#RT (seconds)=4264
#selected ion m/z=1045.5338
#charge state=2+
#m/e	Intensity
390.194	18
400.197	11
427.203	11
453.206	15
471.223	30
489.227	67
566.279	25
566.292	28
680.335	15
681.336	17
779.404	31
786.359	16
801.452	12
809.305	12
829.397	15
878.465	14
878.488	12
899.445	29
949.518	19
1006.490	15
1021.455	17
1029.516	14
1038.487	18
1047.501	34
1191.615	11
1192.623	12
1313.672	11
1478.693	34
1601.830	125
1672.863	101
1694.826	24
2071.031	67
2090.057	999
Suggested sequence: GSSSVAPEAIQNAVVNYAQGK 90%
Modified residues: none; Chemical formula: C89H144N26O32; Calculated mass: 2089.0440 Da; Precursor mass error: +4.3 ppm; Matched intensity: 80%; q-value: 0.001; From protein: Baseplate protein J-like barrel domain-containing protein (A0A6M4B7M4); Protein positions: 322-342; Specificity: one end was not made by the enzyme; Order not shown by the fragments: G1-V5, P7-A9, Q11-N12, Y17-K21
Fragment annotation: 471.223 b6-H2O; 489.227 b6; 566.292 y5; 680.335 y6; 779.404 y7; 786.359 b9; 878.465 y8; 899.445 b10; 949.518 y9; 1191.615 y11; 1192.623 y11 M+1; 1601.830 y15; 1672.863 y16; 2090.057 p

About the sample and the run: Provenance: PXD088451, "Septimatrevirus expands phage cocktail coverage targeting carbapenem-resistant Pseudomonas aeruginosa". The protease used was trypsin. Instrument: timsTOF HT.